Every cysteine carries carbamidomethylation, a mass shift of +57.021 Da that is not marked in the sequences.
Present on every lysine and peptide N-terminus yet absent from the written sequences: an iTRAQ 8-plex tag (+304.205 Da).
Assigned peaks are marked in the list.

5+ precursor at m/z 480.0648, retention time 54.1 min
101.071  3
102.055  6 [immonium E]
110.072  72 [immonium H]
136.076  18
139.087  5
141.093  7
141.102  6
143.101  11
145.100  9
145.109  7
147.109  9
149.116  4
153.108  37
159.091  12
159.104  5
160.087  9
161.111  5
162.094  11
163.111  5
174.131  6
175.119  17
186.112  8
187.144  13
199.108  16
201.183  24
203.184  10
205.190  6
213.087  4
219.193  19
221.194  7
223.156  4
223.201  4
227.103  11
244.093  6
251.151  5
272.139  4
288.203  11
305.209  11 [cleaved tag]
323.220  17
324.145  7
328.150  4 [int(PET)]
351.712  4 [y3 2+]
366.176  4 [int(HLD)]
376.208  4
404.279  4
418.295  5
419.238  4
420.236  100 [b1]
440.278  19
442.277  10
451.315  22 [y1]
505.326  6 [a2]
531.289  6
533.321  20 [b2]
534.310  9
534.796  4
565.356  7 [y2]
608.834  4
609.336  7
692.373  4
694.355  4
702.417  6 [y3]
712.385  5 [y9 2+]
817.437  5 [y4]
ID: DLPETLNELHLDHNK (0.99)
Monoisotopic mass: 2395.2957 Da
Bonds covered: 7 of 14
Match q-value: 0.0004
Source protein: Biglycan (BGN, P21810)
Location: 226-240
Precursor neutral mass: 2395.288 Da
Residues the ladder does not order: P3-L6, N7-L11

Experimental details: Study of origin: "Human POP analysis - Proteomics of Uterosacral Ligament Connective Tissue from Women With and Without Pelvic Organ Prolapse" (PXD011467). Taxon: Homo sapiens. Sample details: material: uterosacral ligament connective tissue. enzyme=trypsin. The spectra were recorded on Q Exactive.